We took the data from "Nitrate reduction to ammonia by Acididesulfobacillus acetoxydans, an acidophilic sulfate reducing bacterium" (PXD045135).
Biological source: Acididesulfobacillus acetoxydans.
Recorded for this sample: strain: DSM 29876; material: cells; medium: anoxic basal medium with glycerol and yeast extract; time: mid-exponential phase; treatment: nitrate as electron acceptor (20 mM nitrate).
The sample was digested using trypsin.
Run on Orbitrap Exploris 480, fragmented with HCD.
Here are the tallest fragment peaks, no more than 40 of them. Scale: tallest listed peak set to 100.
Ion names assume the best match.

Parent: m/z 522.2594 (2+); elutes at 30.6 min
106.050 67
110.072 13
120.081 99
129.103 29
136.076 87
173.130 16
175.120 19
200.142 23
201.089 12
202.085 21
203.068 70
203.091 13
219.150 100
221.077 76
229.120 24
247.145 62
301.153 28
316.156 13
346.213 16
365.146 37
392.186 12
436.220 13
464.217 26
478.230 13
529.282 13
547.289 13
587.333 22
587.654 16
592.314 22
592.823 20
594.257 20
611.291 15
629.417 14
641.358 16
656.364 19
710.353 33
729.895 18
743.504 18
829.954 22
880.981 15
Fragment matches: 106.050 is y1+, 221.077 is y2+, 247.145 is b2+, 346.213 is b3+, 547.289 is b5+, 710.353 is b6+, 203.068 is y2-H2O+, 529.282 is b5-H2O+, 219.150 is a2+, 202.085 is int SN, 229.120 is int LD, 301.153 is int VSN, 365.146 is int SNY, 392.186 is int YLD, 464.217 is int VSNY, 478.230 is int SNYL, 120.081 is immonium F, 136.076 is immonium Y
Putative peptide: FVVSNYLDS
Probability: 99%
Elemental formula: C48H70N10O16; Calculated monoisotopic mass: 1042.4971 Da; Precursor error: +6.8 ppm; Explained intensity: 67%; Bond coverage: 6 of 8; Precursor neutral mass: 1042.504 Da